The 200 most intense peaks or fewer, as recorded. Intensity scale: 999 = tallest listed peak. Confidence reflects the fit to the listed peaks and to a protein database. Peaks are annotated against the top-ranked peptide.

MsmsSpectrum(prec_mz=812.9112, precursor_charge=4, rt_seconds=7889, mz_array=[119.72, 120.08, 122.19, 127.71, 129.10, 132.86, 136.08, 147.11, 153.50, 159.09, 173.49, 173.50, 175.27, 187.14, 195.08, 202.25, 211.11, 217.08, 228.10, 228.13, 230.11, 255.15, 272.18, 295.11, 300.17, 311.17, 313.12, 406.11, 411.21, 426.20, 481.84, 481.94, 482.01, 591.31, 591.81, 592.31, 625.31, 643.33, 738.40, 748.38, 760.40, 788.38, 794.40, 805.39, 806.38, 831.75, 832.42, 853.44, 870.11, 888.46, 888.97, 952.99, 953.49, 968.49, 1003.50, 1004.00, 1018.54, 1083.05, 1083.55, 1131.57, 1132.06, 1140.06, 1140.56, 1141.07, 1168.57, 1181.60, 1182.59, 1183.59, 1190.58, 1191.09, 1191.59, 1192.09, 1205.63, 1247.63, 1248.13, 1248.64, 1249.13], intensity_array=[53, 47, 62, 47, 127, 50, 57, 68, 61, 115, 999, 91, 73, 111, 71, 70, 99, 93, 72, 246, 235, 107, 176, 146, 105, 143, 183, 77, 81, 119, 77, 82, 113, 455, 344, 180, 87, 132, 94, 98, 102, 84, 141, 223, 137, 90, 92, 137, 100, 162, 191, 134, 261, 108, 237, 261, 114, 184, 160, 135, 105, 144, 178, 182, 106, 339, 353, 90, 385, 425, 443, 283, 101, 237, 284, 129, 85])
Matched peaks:
  147.11 y1
  748.38 y6
  805.39 y7
  1205.63 y11
  760.40 y13(2+)
  888.46 y16(2+)
  952.99 y17(2+)
  1003.50 y18(2+)
  1140.06 y21(2+)
  1190.58 y22(2+)
  831.75 y23(3+)
  228.13 b2
  643.33 b5
  129.10 y1-H2O
  1181.60 y22-H2O(2+)
  211.11 b2-NH3
  311.17 b3-H2O
  625.31 b5-H2O
  738.40 b6-H2O
  1083.55 parent(3+)
  120.08 immonium F
  159.09 immonium W
  888.97 y16(2+) isotope
  953.49 y17(2+) isotope
  1004.00 y18(2+) isotope
  1140.56 y21(2+) isotope
  1191.09 y22(2+) isotope
  1191.59 y22(2+) 2nd isotope
  1192.09 y22(2+) 3rd isotope
Possible peptides: {"INTQWLLTS(fo)GTTEANAWKSTLVGHDTFTK": "very low", "INTQWLLTSGT(fo)TEANAWKSTLVGHDTFTK": "very low"}
The fragments leave the site open.
Neutral mass: 3247.616 Da

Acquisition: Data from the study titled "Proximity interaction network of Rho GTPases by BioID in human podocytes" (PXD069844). The sample was obtained from Homo sapiens. Proteins were cut into peptides with trypsin. Measurements were performed with Orbitrap Fusion as the instrument.